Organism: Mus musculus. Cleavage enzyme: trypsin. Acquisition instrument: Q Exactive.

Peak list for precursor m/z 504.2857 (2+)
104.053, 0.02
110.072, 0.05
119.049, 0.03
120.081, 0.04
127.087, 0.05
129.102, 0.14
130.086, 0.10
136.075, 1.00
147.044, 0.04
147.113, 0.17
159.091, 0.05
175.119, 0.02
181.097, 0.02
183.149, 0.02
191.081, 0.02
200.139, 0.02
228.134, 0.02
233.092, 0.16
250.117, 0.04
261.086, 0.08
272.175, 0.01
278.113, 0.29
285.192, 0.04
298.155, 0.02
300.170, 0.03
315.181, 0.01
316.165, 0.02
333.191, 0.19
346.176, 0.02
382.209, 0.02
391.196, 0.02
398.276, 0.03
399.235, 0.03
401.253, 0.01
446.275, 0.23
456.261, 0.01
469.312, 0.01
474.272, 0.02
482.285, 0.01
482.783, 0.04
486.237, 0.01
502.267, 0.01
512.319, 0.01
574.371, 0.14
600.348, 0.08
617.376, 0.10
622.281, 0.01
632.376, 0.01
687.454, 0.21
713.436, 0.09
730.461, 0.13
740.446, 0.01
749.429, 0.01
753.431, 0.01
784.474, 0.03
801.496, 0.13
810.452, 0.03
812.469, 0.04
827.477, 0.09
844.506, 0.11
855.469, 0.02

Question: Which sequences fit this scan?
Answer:
1. YNIK(carb)LWK (prob. 0.90)

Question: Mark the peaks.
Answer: y1-H2O 129.102; y1-NH3 130.086; imm Y 136.075; y1 147.113; imm W 159.091; int(NI-CO) 200.139; int(NI) 228.134; a2 250.117; b2-NH3 261.086; int(LW-CO) 272.175; b2 278.113; int(IK(carb)) 285.192; int(LW) 300.170; y2-H2O 315.181; y2-NH3 316.165; y2 333.191; b3 391.196; int(IK(carb)L) 398.276; int(NIK(carb)) 399.235; y3 446.275; int(NIK(carb)L) 512.319; y4-NH3 600.348; y4 617.376; y5-NH3 713.436; y5 730.461; y6-NH3 827.477; y6 844.506